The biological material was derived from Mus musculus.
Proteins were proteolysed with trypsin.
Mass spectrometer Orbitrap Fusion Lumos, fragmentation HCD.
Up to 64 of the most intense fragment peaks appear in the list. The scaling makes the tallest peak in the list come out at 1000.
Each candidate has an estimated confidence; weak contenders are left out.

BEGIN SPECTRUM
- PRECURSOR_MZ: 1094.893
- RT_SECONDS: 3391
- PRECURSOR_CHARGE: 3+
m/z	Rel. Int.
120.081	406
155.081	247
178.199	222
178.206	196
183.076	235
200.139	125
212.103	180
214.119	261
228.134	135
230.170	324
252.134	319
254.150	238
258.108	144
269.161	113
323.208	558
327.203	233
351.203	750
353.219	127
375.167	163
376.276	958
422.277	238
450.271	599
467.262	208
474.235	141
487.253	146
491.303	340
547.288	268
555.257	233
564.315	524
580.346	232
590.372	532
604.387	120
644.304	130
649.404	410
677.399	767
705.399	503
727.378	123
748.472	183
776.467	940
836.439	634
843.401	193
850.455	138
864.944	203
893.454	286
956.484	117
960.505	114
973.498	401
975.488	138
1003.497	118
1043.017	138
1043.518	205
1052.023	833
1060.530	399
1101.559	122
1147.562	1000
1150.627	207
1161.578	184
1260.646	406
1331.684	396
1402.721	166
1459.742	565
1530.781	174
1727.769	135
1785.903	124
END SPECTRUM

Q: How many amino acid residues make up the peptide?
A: The peptide is 31 residues long.

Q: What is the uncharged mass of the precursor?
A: 3281.657 Da [(m/z − 1.00728) × 3].

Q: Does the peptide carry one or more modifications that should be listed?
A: Yes. Modification entry: a TMT 6/10/11-plex tag on K31.

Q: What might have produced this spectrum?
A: EAGFPPGVVNIVPGYGPTAGAAISSHMDVDK[TMT6plex] (prob. 99%)

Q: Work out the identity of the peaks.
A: y8+ (1147.562), y1+ (376.276), y19++ (1052.023), PPGV internal (351.203), y5+ (836.439), PPGVV internal (450.271), y12+ (1459.742), y3+ (590.372), PPGVVN internal (564.315), y4+ (705.399), y9+ (1260.646), Imm-F (120.081), y6+ (973.498), y7+ (1060.530), y10+ (1331.684), y2+ (491.303), whole tag (230.170), PPG internal (252.134), y16++ (893.454), VN internal (214.119), PG internal (155.081), PGV internal (254.150), b2-H2O+ (183.076), VNI internal (327.203), PGVVNI internal (580.346), PGVVN internal (467.262), y19-H2O++ isotope (1043.518), y15++ (864.944), y13+ (1530.781), y11+ (1402.721), PGYG internal (375.167), y6++ (487.253), b3+ (258.108), y19-H2O++ (1043.017), NI internal (228.134), PGVV internal (353.219), NI-CO internal (200.139), y16+ (1785.903), y20++ (1101.559), y18++ (1003.497)

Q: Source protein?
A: Aldehyde dehydrogenase 1A1 (Aldh1a1, P24549), residues 211 to 241.

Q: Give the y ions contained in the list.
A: y1, y2, y3, y4, y5, y6, y7, y8, y9, y10, y11, y12, y13, y15, y16, y18, y19 and y20.

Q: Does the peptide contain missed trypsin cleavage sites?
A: Missed sites: 0.

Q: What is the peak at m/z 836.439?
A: The ion y5+ gives the peak at m/z 836.439; it corresponds to the last 5 residues (MDVDK), charge 1+.